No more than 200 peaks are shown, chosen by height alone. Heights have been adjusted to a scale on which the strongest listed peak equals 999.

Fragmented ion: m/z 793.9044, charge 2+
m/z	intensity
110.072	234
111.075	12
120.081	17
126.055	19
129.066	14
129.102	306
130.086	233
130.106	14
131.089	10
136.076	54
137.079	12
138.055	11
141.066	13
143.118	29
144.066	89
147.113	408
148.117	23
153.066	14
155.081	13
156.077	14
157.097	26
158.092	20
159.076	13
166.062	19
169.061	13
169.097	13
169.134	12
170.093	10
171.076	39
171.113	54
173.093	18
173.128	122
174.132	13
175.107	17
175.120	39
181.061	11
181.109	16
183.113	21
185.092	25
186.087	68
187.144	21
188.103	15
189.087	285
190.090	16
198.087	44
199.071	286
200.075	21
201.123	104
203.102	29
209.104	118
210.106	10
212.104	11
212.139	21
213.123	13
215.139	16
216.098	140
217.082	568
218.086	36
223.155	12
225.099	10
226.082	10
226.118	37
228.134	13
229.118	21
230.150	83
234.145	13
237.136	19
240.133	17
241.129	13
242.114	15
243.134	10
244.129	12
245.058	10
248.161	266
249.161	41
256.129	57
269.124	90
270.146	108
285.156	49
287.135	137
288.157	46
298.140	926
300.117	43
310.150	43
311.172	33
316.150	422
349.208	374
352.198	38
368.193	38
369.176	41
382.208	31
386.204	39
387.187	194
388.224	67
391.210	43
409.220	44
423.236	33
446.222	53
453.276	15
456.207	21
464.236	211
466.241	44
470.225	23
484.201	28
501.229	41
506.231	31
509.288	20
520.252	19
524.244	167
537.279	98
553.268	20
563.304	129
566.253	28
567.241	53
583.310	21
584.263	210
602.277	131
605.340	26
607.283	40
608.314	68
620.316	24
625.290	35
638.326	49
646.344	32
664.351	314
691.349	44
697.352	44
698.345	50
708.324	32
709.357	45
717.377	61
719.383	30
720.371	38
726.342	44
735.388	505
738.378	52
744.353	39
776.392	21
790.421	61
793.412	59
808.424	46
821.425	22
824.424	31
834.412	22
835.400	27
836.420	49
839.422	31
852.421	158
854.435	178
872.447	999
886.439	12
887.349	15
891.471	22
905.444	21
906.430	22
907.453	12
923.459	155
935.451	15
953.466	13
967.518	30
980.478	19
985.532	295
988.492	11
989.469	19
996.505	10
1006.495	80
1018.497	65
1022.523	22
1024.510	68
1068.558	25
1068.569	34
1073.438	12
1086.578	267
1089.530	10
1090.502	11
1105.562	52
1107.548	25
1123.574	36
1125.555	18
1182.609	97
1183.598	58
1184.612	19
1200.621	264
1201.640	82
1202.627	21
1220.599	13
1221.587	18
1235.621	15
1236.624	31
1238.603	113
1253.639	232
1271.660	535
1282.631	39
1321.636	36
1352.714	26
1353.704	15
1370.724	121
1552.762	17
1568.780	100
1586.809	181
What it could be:
1) DTVANTIHATVDTTK (prob. 99%)
Mods: none
Formula: C66H111N19O26
Calculated mass: 1585.7948 Da
Explained intensity: 79%
Bonds covered: 13 of 14
Precursor neutral mass: 1585.794 Da
Assigned peaks:
y1: 147.113
y2: 248.161
y3: 349.208
y4: 464.236
y5: 563.304
y6: 664.351
y7: 735.388
y8: 872.447
y9: 985.532
y10: 1086.578
y11: 1200.621
y12: 1271.660
y13: 1370.724
b2: 217.082
b3: 316.150
b4: 387.187
b5: 501.229
b6: 602.277
b8: 852.421
b9: 923.459
b10: 1024.510
b11: 1123.574
b12: 1238.603
y1-H2O: 129.102
y1-NH3: 130.086
y2-H2O: 230.150
y4-H2O: 446.222
y6-H2O: 646.344
y7-H2O: 717.377
y8-H2O: 854.435
y9-H2O: 967.518
y10-H2O: 1068.569
y11-H2O: 1182.609
y11-NH3: 1183.598
y12-H2O: 1253.639
y13-H2O: 1352.714
b2-H2O: 199.071
b3-H2O: 298.140
b4-H2O: 369.176
b5-NH3: 484.201
b6-H2O: 584.263
b7-H2O: 697.352
b8-H2O: 834.412
b8-NH3: 835.400
b9-H2O: 905.444
b9-NH3: 906.430
b10-H2O: 1006.495
b11-H2O: 1105.562
b12-H2O: 1220.599
b13-H2O: 1321.636
a2: 189.087
a3: 288.157
a8: 824.424
a10: 996.505
p: 1586.809
int. VA-CO: 143.118
int. AT-H2O: 155.081
int. AN-CO: 158.092
int. VA: 171.113
int. AT: 173.093
int. TV-CO: 173.128
int. TT-CO: 175.107
int. HA-CO: 181.109
int. TV-H2O: 183.113
int. TT-H2O: 185.092
int. AN: 186.087
int. TI-CO: 187.144
int. NT-CO: 188.103
int. NT-H2O: 198.087
int. TV: 201.123
int. TT: 203.102
int. HA: 209.104
int. TI: 215.139
int. NT: 216.098
int. ANT-H2O: 269.124
int. VAN: 285.156
int. ANT: 287.135
int. HAT: 310.150
int. TIH: 352.198
int. TVAN: 386.204
int. HATV: 409.220
int. TIHA: 423.236
int. NTIH: 466.241
immonium H: 110.072
immonium H iso1: 111.075
y1-H2O iso1: 130.106
y1-NH3 iso1: 131.089
y1 iso1: 148.117
int. TV-CO iso1: 174.132
a2 iso1: 190.090
b2-H2O iso1: 200.075
int. HA iso1: 210.106
b2 iso1: 218.086
y2 iso1: 249.161

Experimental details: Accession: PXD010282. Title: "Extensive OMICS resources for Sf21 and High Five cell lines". The study covers Spodoptera frugiperda and Trichoplusia ni. Recorded for this sample: strain: Sf21; material: cells; extract: tryptic peptides, high pH reversed-phase prefractionated; method: MaxQuant Andromeda peak list, HCD FTMS. Proteins were proteolysed with trypsin. Fragments with a clear isotope pattern were recalculated as singly charged ions.